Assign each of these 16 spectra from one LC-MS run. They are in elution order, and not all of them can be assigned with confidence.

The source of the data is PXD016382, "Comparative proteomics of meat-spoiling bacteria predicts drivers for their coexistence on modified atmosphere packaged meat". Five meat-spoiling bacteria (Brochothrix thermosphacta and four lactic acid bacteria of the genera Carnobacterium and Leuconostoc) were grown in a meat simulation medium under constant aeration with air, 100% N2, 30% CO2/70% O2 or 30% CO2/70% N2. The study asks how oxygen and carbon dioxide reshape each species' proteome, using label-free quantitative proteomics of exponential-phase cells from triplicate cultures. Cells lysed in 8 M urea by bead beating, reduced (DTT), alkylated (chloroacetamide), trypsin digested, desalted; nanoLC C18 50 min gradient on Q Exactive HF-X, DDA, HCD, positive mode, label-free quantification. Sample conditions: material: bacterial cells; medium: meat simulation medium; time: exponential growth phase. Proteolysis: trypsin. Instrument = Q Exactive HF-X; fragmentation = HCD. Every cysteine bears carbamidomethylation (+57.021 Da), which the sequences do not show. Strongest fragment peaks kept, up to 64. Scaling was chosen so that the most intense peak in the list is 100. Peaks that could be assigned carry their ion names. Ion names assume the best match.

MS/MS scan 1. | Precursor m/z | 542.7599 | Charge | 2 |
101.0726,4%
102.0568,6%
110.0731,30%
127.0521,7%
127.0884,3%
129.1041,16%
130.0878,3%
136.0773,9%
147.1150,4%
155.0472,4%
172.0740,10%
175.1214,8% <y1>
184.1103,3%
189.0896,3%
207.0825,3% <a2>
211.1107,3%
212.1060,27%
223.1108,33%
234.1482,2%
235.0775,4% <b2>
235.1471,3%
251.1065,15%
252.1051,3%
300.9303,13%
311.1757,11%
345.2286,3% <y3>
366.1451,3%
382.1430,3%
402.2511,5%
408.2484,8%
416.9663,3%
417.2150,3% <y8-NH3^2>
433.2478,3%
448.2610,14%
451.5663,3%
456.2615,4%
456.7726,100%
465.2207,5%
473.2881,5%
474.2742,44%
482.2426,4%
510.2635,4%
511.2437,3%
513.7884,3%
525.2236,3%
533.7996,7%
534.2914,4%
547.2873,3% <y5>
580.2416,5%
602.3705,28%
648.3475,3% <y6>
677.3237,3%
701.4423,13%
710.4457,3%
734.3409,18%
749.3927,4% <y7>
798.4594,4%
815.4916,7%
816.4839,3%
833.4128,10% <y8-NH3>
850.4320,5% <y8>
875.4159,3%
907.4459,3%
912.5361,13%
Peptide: M[+15.9949]STTTSN[+0.9840]GLR - about even, 55%
Neutral mass: 1083.505 Da

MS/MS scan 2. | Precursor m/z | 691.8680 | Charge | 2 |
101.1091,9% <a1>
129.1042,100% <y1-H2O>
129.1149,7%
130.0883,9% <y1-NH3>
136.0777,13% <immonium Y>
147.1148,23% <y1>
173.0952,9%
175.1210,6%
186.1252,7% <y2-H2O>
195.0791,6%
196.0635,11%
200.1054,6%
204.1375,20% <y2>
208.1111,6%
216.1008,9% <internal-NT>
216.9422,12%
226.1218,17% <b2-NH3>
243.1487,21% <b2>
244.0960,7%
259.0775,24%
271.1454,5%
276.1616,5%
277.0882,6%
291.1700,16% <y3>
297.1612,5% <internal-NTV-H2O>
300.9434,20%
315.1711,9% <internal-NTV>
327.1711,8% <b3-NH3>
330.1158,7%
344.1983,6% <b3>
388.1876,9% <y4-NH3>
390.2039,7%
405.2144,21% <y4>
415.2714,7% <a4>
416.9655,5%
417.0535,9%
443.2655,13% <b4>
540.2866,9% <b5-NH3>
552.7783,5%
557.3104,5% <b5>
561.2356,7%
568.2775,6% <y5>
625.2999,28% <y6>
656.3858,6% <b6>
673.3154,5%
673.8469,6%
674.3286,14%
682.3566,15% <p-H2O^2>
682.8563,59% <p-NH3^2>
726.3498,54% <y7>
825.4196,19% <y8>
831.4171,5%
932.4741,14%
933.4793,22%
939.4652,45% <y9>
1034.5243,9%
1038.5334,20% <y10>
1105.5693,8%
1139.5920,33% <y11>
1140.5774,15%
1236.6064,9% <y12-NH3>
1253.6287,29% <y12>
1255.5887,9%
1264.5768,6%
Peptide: KNTVNVTGYNSGK as its M+1 isotope - almost certain, 99%
Mods: none; Formula: C58H96N18O21; Matched intensity: 70%; From protein: Ribonuclease HIII (rnhC, A0AAW9K1T3); Neutral mass: 1381.721 Da (M+1 peak); Residues the ladder does not order: none

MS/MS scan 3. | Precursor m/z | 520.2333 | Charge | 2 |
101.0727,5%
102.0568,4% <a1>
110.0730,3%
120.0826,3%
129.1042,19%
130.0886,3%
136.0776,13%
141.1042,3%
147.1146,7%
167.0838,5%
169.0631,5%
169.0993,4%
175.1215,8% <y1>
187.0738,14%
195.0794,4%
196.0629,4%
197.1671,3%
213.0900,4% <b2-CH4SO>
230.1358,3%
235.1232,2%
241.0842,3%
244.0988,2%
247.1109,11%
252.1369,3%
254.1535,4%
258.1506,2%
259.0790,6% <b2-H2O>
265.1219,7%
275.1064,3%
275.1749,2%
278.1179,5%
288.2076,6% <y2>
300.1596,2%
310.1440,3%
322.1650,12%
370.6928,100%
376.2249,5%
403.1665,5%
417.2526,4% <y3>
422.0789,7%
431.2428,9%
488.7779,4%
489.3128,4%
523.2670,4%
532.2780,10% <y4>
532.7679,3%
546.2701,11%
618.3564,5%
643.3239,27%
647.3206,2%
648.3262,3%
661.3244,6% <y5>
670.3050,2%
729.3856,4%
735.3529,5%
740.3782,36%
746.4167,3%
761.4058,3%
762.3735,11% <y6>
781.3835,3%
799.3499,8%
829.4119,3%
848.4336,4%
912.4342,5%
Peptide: EM[+15.9949]TEDELR as its M+1 isotope - highly likely, 90%
Mods: oxidation on M2; Formula: C40H67N11O19S; Matched intensity: 12%; From protein: Ribosome-recycling factor (frr, A0AAW9K1A7); Neutral mass: 1038.452 Da (M+1 peak); Residues the ladder does not order: E1-M2

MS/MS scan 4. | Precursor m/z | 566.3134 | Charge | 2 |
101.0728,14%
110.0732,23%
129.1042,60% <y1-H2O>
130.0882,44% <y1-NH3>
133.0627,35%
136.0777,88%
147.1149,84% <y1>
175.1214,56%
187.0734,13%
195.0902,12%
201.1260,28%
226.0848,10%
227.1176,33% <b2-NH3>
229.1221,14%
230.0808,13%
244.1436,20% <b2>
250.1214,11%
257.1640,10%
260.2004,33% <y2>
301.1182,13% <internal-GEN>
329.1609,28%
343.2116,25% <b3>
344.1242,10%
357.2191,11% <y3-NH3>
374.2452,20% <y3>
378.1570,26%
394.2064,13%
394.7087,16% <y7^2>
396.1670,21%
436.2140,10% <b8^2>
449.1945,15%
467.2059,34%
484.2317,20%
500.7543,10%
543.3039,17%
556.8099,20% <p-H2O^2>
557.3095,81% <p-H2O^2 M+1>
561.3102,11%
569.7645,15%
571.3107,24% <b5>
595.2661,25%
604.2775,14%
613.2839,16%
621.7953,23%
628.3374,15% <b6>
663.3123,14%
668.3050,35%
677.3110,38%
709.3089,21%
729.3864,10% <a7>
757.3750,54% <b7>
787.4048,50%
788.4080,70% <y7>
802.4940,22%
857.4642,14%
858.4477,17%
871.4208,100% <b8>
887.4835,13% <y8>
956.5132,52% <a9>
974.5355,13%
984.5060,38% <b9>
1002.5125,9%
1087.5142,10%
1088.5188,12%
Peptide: SRVPMGENLK as its M+1 isotope - almost certain, 99%
Mods: none; Formula: C47H83N15O15S; Matched intensity: 49%; From protein: 2,3-bisphosphoglycerate-dependent phosphoglycerate mutase (gpmA, A0AAW9K2P9); Neutral mass: 1130.612 Da (M+1 peak); Residues the ladder does not order: S1-R2, P4-M5

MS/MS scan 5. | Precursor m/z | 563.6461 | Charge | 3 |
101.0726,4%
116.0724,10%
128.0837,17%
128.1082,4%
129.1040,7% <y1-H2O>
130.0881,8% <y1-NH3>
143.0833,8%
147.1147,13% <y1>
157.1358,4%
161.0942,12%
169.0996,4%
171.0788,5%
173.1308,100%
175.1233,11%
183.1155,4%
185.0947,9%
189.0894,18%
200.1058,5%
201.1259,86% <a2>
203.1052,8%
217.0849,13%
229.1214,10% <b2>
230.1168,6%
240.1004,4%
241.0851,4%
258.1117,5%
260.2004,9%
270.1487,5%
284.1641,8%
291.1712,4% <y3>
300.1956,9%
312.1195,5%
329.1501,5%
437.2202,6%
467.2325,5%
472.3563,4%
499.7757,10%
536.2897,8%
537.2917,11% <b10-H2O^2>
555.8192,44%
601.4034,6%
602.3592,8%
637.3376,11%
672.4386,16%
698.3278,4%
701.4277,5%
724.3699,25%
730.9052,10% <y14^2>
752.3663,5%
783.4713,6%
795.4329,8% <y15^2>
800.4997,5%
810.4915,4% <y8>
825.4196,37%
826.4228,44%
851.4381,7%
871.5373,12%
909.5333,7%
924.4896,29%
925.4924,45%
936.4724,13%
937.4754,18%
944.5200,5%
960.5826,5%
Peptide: VELEN[+0.9840]GHVVLAHVSGK - less likely, 25%
Neutral mass: 1687.916 Da

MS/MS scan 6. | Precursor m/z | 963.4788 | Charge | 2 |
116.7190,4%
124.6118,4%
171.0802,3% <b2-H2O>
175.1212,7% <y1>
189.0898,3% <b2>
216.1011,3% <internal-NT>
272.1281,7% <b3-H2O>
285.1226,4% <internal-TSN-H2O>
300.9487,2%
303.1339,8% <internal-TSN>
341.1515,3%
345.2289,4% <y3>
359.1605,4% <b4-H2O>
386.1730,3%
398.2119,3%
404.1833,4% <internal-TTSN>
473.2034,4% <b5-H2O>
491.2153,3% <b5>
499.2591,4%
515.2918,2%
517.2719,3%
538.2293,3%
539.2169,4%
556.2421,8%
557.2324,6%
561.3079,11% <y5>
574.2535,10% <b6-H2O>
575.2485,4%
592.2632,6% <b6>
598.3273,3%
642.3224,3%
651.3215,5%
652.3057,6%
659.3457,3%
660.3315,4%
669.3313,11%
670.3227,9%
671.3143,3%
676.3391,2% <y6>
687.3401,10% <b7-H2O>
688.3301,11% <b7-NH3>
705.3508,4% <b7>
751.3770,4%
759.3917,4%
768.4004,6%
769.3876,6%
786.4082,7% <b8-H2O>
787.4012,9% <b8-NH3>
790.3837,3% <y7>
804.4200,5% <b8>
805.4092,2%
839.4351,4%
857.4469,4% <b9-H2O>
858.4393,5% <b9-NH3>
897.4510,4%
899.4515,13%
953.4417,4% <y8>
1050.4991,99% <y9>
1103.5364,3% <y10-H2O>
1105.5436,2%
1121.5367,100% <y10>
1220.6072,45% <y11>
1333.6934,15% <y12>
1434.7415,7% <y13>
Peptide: STTSNTLVAPYNDSEAVR as its M+1 isotope - almost certain, 99%
Mods: none; Formula: C80H129N23O32; Matched intensity: 74%; From protein: Glutamate-1-semialdehyde 2,1-aminomutase (hemL, A0AAW9JUB4); Neutral mass: 1924.943 Da (M+1 peak); Residues the ladder does not order: S1-T2, T3-N5, S14-E15, A16-V17

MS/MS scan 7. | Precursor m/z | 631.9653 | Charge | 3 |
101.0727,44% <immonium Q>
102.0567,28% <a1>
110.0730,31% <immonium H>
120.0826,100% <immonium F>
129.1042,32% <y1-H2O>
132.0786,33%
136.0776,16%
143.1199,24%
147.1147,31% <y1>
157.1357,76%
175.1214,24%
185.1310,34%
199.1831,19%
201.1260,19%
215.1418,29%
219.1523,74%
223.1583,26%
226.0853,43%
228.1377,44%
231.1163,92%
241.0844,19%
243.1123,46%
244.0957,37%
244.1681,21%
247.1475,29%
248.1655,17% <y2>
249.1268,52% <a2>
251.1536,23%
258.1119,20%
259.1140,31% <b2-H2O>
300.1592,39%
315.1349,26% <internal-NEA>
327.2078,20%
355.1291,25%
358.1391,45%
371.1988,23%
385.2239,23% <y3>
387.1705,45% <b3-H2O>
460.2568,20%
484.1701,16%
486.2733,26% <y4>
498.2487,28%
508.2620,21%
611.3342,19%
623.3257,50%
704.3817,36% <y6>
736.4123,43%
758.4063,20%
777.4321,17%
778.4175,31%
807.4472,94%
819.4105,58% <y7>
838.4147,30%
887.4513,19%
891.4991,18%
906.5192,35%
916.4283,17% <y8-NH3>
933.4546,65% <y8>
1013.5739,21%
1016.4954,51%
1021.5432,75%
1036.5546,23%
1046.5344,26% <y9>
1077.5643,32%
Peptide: EFQENEALNN[+0.9840]AFTHTK - highly likely, 90%
Mods: deamidation on N10; Formula: C82H120N22O30; Matched intensity: 31%; From protein: 2,3-bisphosphoglycerate-independent phosphoglycerate mutase (gpmI, A0AAW9K1F3); Neutral mass: 1892.874 Da; Residues the ladder does not order: E1-A7, A11-F12

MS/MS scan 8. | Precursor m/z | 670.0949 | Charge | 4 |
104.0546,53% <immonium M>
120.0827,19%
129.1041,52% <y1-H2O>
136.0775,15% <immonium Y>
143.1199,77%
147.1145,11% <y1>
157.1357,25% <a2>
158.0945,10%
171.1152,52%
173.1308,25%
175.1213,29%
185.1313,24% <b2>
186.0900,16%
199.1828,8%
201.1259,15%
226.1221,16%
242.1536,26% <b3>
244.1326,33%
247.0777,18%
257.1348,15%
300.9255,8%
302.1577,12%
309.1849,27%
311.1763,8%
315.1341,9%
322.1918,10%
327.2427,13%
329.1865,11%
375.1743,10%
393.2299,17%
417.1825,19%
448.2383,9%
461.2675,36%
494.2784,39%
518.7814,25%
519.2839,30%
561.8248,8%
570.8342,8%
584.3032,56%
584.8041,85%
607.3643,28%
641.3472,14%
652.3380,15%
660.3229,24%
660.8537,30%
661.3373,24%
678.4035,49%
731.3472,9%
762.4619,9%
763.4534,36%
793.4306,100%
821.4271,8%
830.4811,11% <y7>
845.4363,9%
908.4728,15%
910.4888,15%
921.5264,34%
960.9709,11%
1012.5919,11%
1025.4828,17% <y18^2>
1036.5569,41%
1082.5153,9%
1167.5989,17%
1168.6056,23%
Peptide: LAGISAIENNDSHYTGMAGDLELRK as its M+2 isotope - about even, 60%
Neutral mass: 2676.350 Da (M+2 peak)

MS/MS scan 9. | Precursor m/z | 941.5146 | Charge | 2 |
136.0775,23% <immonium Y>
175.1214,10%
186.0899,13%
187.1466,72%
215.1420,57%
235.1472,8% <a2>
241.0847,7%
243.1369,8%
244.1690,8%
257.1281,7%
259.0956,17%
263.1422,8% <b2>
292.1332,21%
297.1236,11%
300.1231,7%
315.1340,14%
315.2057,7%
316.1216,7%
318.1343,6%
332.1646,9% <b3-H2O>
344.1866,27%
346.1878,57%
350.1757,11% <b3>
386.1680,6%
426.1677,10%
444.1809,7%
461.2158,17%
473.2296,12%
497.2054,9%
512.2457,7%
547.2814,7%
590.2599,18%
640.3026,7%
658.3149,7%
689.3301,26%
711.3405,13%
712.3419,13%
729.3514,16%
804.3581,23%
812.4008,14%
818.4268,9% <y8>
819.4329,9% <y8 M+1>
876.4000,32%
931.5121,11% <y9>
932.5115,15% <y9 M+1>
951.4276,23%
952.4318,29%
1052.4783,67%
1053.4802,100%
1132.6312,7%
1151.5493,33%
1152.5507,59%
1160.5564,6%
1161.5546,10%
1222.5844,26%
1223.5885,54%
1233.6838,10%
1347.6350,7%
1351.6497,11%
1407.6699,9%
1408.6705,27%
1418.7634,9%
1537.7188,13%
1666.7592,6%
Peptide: VYSLGQTTVIFSGAATHK as its M+2 isotope - about even, 40%
Neutral mass: 1881.015 Da (M+2 peak)

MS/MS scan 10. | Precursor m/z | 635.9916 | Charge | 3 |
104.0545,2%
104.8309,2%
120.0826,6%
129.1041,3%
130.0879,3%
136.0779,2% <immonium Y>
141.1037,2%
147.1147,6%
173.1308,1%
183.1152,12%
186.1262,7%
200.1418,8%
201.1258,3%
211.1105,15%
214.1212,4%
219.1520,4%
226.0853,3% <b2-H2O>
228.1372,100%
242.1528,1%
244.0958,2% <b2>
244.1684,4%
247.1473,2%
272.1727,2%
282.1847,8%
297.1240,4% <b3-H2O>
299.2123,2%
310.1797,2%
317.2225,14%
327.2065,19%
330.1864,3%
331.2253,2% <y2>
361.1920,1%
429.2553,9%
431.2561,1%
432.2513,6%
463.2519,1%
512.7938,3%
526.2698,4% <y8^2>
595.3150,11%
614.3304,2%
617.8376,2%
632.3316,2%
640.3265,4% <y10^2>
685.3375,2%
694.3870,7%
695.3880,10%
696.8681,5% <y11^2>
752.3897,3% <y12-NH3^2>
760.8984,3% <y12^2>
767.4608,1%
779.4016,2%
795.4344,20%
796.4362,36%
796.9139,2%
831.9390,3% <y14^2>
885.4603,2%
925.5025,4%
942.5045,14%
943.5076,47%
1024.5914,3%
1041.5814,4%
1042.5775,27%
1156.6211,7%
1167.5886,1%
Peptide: ENAAQIIDYVVEN[+0.9840]DRR - more likely than not, 75%
Neutral mass: 1904.953 Da

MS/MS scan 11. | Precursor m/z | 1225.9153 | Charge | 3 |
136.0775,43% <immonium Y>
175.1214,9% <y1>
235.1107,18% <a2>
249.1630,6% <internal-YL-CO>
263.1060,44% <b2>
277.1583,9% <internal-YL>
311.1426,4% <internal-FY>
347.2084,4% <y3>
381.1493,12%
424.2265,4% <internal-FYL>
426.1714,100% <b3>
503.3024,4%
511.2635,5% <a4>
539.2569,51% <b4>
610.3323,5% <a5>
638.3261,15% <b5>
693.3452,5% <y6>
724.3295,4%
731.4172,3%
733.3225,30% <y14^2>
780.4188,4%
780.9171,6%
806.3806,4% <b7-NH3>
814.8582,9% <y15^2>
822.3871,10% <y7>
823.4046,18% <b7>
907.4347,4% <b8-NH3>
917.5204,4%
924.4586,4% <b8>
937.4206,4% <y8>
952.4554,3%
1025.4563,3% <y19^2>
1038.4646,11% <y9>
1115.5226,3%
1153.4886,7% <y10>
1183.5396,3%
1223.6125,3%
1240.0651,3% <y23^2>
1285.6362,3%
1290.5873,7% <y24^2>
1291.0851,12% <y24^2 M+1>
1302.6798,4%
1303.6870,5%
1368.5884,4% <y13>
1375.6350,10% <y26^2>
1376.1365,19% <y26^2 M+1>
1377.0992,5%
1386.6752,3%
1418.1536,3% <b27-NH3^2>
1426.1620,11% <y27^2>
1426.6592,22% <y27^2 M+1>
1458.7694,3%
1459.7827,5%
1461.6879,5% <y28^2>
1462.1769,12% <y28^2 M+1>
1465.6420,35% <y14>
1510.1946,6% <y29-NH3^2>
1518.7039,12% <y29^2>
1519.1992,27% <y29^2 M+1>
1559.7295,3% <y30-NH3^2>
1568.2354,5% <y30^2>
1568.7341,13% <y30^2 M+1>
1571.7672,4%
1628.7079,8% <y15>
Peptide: DFYLVNATGLTNSDLHGNIYPGSADTDENTMTAR as its M+2 isotope - highly likely, 95%
Mods: none; Formula: C156H237N43O58S; Matched intensity: 89%; From protein: serine-type D-Ala-D-Ala carboxypeptidase (RAK27_15080, A0AAW9K5Y1); Neutral mass: 3674.724 Da (M+2 peak); Residues the ladder does not order: D1-F2, G9-L10, N12-L15, H16-I19, G22-A24, N29-M31, T32-A33

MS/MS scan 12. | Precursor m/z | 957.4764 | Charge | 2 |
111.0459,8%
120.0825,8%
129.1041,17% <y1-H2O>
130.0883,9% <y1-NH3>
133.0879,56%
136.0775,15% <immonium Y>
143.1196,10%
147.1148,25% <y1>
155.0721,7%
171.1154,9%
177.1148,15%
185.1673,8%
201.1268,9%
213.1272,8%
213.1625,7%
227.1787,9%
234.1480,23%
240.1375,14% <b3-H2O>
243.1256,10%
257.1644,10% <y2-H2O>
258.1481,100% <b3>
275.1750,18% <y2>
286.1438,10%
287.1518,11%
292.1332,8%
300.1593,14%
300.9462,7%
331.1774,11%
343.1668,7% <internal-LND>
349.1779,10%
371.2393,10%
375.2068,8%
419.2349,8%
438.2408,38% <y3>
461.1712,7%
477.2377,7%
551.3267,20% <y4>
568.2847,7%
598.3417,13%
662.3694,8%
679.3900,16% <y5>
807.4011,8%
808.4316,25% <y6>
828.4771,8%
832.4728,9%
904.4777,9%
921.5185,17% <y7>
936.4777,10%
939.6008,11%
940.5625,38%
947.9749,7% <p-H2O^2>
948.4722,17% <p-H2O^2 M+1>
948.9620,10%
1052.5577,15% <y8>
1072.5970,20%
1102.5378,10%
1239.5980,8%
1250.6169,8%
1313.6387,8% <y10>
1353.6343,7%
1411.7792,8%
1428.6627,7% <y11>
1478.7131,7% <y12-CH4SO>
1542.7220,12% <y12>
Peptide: SGLLNDNM[+15.9949]MLEQLYQK as its M+1 isotope - almost certain, 98%
Mods: oxidation on M8; Formula: C81H133N21O28S2; Matched intensity: 45%; From protein: Toxic anion resistance protein (RAK27_16020, A0AAW9JZT9); Neutral mass: 1912.938 Da (M+1 peak); Residues the ladder does not order: S1-L3, N7-M8

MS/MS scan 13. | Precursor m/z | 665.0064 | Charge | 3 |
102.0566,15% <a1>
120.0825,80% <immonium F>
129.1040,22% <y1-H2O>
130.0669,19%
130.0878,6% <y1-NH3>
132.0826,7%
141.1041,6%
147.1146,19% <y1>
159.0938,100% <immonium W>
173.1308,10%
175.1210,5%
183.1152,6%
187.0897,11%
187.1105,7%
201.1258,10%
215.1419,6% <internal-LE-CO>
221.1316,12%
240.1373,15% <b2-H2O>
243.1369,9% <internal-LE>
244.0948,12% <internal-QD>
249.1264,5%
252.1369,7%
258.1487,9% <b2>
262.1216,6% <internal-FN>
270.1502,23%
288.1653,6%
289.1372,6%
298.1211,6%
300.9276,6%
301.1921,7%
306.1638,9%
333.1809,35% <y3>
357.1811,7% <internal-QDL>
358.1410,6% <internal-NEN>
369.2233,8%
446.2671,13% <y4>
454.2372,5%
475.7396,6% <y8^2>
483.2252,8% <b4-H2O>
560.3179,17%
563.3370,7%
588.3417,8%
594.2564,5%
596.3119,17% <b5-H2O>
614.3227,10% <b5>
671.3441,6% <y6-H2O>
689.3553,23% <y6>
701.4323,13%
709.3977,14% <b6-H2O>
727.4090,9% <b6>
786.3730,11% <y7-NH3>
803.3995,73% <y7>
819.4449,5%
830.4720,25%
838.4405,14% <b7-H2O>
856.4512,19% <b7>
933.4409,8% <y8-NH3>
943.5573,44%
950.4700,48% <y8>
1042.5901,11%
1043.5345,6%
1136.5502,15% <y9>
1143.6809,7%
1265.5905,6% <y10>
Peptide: EKQDLLEWFNENIGEK as its M+1 isotope - almost certain, 99%
Mods: none; Formula: C89H134N22O30; Matched intensity: 66%; From protein: Transcriptional regulator (RAK27_00985, A0AAW9JUS6); Neutral mass: 1991.997 Da (M+1 peak); Residues the ladder does not order: E1-K2, Q3-L5, E11-N12, G14-E15

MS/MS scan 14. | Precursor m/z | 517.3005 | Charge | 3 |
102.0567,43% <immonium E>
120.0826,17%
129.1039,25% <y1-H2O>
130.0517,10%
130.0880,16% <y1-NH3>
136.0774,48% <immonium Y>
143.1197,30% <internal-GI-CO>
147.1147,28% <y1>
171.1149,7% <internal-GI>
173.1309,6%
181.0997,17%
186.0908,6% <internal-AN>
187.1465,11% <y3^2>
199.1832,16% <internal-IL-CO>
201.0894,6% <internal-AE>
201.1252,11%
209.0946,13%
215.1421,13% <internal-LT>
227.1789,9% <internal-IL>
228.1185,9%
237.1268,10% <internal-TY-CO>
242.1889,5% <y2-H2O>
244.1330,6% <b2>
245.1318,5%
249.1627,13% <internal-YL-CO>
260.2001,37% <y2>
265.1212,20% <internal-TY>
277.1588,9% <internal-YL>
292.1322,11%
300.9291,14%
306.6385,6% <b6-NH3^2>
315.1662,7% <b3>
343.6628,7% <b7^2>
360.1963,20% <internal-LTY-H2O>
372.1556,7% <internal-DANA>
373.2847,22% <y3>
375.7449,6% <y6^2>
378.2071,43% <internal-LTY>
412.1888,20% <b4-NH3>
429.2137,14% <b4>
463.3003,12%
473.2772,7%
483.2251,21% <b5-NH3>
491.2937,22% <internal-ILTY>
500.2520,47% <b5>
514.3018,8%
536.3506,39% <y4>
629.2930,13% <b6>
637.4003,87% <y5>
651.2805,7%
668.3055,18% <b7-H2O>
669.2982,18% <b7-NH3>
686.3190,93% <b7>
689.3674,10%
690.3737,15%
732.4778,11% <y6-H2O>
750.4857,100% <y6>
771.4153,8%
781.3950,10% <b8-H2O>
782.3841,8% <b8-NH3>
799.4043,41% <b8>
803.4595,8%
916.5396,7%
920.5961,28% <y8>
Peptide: KDANAEGILTYLLK as its M+1 isotope - almost certain, 99%
Mods: none; Formula: C70H117N17O22; Matched intensity: 85%; From protein: DNA topoisomerase 4 subunit A (parC, A0AAW9JUK9); Neutral mass: 1548.880 Da (M+1 peak); Residues the ladder does not order: K1-D2

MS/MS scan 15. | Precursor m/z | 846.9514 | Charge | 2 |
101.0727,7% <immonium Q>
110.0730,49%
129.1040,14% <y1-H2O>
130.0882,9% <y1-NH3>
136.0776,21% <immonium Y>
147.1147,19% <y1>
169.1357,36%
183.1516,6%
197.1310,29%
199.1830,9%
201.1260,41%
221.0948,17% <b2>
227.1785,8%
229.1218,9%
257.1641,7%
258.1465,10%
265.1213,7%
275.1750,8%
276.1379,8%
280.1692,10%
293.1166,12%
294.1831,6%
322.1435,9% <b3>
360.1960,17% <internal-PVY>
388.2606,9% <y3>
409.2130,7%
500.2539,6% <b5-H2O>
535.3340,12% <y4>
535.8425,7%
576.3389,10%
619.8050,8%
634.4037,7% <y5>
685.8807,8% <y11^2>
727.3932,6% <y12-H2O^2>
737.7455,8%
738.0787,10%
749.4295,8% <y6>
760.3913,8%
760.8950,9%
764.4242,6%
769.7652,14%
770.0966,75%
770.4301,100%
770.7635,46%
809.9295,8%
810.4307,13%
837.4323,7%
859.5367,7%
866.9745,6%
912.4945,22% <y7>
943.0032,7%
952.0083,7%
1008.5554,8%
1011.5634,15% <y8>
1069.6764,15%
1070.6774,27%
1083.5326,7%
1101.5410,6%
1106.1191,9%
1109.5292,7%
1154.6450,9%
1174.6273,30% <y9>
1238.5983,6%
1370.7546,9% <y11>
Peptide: YGTPVYVYDVFQIK as its M+1 isotope - highly likely, 85% / YGTPVYVYDVFIQK as its M+1 isotope - less likely, 15%
Mods: none; Formula: C83H118N16O22; Matched intensity: 25%; From protein: Diaminopimelate decarboxylase (lysA, A0AAW9KA19); Neutral mass: 1691.888 Da (M+1 peak); Residues the ladder does not order: Y1-G2, P4-V5, Q12-I13

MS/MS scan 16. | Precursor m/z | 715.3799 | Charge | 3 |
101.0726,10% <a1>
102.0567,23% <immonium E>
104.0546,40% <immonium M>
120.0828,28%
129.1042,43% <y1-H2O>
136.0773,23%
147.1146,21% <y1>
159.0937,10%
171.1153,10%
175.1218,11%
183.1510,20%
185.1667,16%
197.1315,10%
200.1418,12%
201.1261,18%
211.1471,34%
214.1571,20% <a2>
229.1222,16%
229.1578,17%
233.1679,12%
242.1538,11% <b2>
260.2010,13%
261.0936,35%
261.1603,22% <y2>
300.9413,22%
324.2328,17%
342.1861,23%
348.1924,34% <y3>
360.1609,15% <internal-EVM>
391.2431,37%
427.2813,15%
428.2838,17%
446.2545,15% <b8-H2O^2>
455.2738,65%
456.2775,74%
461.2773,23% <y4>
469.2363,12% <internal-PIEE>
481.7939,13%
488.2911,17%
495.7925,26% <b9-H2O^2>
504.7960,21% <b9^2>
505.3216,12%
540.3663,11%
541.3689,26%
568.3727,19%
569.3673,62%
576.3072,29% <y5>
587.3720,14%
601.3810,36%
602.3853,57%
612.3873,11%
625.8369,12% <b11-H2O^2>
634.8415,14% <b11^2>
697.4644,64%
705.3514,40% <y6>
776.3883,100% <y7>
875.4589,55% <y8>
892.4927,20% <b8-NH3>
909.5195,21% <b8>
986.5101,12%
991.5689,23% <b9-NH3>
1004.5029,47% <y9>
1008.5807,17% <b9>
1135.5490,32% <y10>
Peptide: QIAKPIEEVMEVAEDLSNK as its M+1 isotope - almost certain, 99%
Mods: none; Formula: C92H155N23O33S; Matched intensity: 45%; From protein: histidine kinase (RAK27_08880, A0AAW9JVW3); Neutral mass: 2143.118 Da (M+1 peak); Residues the ladder does not order: Q1-I2, A3-E8